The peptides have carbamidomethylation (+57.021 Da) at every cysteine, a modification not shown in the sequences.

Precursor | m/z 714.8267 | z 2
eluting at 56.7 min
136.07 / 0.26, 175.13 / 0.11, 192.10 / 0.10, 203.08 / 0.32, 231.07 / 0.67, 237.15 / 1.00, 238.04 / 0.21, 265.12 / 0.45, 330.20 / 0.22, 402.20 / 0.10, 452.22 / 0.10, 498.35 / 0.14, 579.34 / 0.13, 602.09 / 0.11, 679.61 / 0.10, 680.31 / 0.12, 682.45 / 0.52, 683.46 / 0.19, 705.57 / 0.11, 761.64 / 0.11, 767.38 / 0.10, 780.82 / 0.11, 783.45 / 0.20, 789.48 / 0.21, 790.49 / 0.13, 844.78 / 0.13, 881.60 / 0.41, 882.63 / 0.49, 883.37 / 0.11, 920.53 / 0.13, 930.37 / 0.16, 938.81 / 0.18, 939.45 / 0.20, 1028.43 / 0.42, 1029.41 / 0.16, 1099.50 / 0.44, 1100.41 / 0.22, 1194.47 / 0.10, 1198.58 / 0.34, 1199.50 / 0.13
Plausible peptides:
* TEVAFNSTWMDK (confidence 99%)
Matched intensity: 39%
Bond coverage: 7 of 11
Precursor neutral mass: 1427.639 Da
Marked peaks: 579.34 (y4), 680.31 (y5), 767.38 (y6), 881.60 (y7), 1028.43 (y8), 1099.50 (y9), 1198.58 (y10), 231.07 (b2), 330.20 (b3), 203.08 (a2), 1029.41 (y8 M+1), 1100.41 (y9 M+1), 1199.50 (y10 M+1)

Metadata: Proteins were subjected to digestion with trypsin. Which instrument and fragmentation? Orbitrap Fusion and HCD. Expect fragment mass errors of up to 0.5 m/z.